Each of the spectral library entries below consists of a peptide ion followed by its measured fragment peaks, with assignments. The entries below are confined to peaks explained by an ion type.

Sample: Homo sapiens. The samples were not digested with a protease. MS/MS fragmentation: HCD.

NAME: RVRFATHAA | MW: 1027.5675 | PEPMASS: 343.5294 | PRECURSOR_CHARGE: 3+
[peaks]
110.071 1.00 <imm. H>
120.081 0.03 <b2-NH3 2+>
161.091 0.14 <y2>
206.643 0.07 <b3 2+>
256.177 0.04 <b2>
310.150 0.04 <internal ATH>
315.695 0.06 <b5 2+>
357.215 0.16 <b6-H2O 2+>
366.221 0.34 <b6 2+>
434.748 0.10 <b7 2+>
542.319 0.07 <b4-NH3>
613.362 0.08 <b5-NH3>
714.410 0.05 <b6-NH3>
731.434 0.06 <b6>
Match confidence: confident

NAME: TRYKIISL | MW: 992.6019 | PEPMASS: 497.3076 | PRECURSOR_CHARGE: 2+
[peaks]
132.102 0.28 <y1>
201.122 0.16 <y2-H2O>
219.134 0.73 <y2>
241.128 0.21 <b2-NH3>
258.155 0.19 <b2>
275.161 0.08 <b4 2+>
322.697 0.40 <b5-H2O 2+>
331.702 0.36 <b5 2+>
393.222 0.09 <a3>
421.219 0.08 <b3>
549.315 1.00 <b4>
634.405 0.63 <a5>
644.388 0.11 <b5-H2O>
662.400 0.90 <b5>
747.487 0.36 <a6>
775.492 0.21 <b6>
Match confidence: confident